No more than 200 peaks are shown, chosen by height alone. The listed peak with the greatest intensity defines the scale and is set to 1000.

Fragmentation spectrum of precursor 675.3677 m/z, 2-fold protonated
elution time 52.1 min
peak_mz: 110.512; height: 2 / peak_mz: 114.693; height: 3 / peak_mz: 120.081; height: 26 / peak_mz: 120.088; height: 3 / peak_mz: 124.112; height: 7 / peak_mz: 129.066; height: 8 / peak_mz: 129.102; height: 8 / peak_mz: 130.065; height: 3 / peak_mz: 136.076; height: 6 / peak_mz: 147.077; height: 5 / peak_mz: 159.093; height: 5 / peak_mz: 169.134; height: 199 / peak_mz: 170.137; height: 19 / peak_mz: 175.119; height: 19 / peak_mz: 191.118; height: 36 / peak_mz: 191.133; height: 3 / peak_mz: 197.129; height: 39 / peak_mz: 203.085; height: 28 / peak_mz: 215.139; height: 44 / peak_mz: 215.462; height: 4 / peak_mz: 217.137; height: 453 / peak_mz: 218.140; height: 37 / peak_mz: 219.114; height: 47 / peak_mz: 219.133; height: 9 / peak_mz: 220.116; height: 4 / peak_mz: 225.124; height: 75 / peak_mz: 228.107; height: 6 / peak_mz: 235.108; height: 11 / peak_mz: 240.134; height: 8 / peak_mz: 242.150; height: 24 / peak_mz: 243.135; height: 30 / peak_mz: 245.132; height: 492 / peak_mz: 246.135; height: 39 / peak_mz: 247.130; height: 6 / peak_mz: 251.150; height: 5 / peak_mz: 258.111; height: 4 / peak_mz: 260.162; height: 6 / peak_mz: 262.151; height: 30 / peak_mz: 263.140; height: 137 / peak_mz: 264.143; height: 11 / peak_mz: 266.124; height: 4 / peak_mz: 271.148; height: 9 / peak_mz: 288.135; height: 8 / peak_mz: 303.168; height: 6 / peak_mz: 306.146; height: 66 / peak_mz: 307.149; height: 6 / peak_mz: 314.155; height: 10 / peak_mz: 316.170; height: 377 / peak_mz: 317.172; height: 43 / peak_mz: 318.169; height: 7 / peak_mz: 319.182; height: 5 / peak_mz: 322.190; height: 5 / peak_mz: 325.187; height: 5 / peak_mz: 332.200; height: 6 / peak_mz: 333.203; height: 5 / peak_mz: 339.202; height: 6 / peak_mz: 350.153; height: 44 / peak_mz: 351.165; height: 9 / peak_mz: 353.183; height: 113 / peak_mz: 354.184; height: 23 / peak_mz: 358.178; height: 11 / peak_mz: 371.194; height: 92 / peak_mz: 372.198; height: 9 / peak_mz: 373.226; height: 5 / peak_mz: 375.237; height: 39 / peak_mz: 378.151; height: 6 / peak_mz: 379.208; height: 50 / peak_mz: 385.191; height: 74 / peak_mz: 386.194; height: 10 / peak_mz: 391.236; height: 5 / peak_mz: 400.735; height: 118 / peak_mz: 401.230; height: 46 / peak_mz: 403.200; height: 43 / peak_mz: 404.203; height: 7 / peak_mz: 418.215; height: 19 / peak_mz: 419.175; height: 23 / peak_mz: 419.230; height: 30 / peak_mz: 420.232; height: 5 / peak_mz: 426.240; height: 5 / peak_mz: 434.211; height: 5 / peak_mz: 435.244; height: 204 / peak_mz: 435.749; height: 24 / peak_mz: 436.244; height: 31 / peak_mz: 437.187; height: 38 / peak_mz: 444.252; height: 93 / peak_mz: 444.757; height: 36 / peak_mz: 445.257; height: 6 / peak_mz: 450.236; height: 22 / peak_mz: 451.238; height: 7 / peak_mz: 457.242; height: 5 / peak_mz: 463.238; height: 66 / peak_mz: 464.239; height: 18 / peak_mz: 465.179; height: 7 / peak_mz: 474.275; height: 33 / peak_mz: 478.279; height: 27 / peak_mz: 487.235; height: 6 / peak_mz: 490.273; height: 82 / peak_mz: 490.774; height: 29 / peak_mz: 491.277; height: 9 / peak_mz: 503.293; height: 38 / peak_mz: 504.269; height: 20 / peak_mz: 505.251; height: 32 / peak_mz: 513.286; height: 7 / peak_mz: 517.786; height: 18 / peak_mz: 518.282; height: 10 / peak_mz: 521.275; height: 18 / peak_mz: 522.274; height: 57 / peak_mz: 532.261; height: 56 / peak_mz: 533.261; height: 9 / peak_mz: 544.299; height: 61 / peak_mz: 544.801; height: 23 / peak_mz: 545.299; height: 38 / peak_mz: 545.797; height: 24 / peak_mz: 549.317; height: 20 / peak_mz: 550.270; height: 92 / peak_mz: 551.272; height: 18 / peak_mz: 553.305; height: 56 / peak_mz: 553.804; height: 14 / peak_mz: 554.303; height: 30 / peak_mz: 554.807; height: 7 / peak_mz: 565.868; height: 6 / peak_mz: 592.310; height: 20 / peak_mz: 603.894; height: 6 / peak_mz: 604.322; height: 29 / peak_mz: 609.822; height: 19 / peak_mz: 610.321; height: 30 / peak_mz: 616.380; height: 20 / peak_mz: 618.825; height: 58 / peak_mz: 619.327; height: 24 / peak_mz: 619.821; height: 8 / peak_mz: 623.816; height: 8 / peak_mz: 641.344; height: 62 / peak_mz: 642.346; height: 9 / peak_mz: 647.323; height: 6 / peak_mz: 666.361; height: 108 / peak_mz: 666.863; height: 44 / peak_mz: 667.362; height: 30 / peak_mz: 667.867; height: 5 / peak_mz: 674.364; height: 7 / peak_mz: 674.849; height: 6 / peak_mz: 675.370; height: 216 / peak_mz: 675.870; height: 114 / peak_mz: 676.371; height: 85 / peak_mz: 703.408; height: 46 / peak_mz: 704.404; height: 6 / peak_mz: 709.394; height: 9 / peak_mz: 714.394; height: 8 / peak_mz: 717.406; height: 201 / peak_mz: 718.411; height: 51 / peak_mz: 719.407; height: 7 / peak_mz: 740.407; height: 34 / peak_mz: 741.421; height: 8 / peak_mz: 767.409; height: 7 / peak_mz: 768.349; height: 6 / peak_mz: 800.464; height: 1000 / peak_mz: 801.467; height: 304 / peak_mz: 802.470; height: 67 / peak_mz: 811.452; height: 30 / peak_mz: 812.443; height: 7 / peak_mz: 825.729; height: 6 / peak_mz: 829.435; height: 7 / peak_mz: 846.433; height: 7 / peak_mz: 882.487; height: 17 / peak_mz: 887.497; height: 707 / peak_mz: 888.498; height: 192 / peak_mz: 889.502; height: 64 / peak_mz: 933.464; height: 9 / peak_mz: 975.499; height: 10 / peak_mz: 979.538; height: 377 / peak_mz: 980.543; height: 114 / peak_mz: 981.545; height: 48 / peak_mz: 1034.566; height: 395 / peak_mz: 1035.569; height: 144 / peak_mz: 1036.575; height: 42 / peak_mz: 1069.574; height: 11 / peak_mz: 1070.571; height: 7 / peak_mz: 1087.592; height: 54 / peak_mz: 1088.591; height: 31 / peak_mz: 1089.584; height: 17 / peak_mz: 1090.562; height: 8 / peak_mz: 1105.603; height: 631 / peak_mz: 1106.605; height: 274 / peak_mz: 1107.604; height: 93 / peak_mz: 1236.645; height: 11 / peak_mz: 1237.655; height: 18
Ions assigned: y1 +R at 175.119, y2 +S at 262.151, y3 +L at 375.237, y4 +Q at 503.293, y5 +L at 616.380, y6 +S at 703.408, y7 +P at 800.464, y7^2+ at 400.735, y8 +S at 887.497, y8^2+ at 444.252, y9 +F at 1034.566, y9^2+ at 517.786, y10 +A at 1105.603, y10^2+ at 553.305, y11 +M at 1236.645, y11^2+ at 618.825, b2 +LM at 245.132, b3 +A at 316.170, b4 +F at 463.238, b5 +S at 550.270, b6 +P at 647.323, b9 +SLQ at 975.499, y8-H2O^2+ at 435.244, y10-H2O at 1087.592, y10-H2O^2+ at 544.299, y11-H2O^2+ at 609.822, b5-H2O at 532.261, b8-H2O at 829.435, a2 at 217.137, a5 at 522.274, a6 at 619.327, parent-H2O^2+ at 666.361, parent^2+ at 675.370, int(AF-CO) at 191.118, int(MA) at 203.085, int(AF) at 219.114, int(FS) at 235.108, int(LQ) at 242.150, int(AFS-H2O) at 288.135, int(AFS) at 306.146, int(MAF) at 350.153, int(AFSP) at 403.200, int(MAFS) at 437.187, imm(F) at 120.081, a2 isotope at 218.140, int(AF) isotope at 220.116, b2 isotope at 246.135, int(AFS) isotope at 307.149, b3 isotope at 317.172, int(AFSP) isotope at 404.203, y8-H2O^2+ isotope at 435.749, y8^2+ isotope at 444.757, y8^2+ 2nd isotope at 445.257, b4 isotope at 464.239, y9^2+ isotope at 518.282, b5-H2O isotope at 533.261, y10-H2O^2+ isotope at 544.801, b5 isotope at 551.272, y10^2+ isotope at 553.804, parent-H2O^2+ isotope at 666.863, parent-H2O^2+ 2nd isotope at 667.362, parent-H2O^2+ 3rd isotope at 667.867, parent^2+ isotope at 675.870, parent^2+ 2nd isotope at 676.371, y6 isotope at 704.404, y7 isotope at 801.467, y7 2nd isotope at 802.470, y8 isotope at 888.498, y8 2nd isotope at 889.502, y9 isotope at 1035.569, y9 2nd isotope at 1036.575, y10-H2O isotope at 1088.591, y10 isotope at 1106.605, y10 2nd isotope at 1107.604
Top hit: LMAFSPSLQLSR (confidence 99%)
Chemical formula: C60H100N16O17S | Error: +2.6 ppm | Matched intensity: 73% | Protein match: Protocadherin alpha-12 (PCDHA12, Q9UN75) | Taxon: Homo sapiens | Observed mass: 1348.721 Da

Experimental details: The biological material was derived from Homo sapiens. Fragmented using HCD.